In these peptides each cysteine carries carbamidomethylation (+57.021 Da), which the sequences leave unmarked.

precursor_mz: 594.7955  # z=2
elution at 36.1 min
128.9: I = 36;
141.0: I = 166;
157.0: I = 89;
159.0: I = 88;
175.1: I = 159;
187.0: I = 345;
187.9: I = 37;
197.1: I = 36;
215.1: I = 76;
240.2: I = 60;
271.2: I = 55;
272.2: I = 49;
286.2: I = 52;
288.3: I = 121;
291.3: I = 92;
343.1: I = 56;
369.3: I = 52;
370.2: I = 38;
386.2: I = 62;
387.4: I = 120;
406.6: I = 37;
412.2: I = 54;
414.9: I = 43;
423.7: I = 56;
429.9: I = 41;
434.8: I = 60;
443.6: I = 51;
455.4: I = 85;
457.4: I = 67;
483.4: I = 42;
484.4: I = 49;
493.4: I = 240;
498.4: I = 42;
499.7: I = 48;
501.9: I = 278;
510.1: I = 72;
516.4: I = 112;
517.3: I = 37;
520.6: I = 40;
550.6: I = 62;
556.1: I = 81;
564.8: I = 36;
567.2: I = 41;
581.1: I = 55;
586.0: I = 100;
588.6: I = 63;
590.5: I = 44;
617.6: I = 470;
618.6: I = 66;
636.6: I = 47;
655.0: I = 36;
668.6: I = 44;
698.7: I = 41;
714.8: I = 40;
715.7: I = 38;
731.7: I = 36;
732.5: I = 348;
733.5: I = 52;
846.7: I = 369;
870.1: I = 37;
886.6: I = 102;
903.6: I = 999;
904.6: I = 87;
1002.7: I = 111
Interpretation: ADVGNDTEVLR
Posterior probability: 99%
Also possible: none found
Calculated mass: 1187.5782 Da
Precursor mass error: -1.5 ppm
Explained intensity: 64%
Bonds covered: 9 of 10
Precursor neutral mass: 1187.576 Da
Assignments: 175.1: y1, 288.3: y2, 387.4: y3, 516.4: y4, 617.6: y5, 732.5: y6, 846.7: y7, 903.6: y8, 1002.7: y9, 501.9: y9(2+), 187.0: b2, 286.2: b3, 457.4: b5, 157.0: y1-H2O, 369.3: y3-H2O, 498.4: y4-H2O, 886.6: y8-NH3, 159.0: a2, 586.0: precursor-H2O(2+), 517.3: y4+i, 618.6: y5+i, 733.5: y6+i, 904.6: y8+i

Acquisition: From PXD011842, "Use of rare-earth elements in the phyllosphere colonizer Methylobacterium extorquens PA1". Organism: Methylorubrum extorquens PA1. Cells lysed in 8 M urea by sonication, reduced with TCEP, alkylated with iodoacetamide, trypsin-digested, C18-desalted; nanoLC on a 50 cm EASY-Spray C18 column, Orbitrap Fusion DDA top-speed with HCD and ion-trap MS2. The sample: strain: PA1; material: bacterial cells. Proteolysis: trypsin. Data were collected with HCD fragmentation on Orbitrap Fusion. Fragment masses are of low resolution, good to about 0.5 m/z.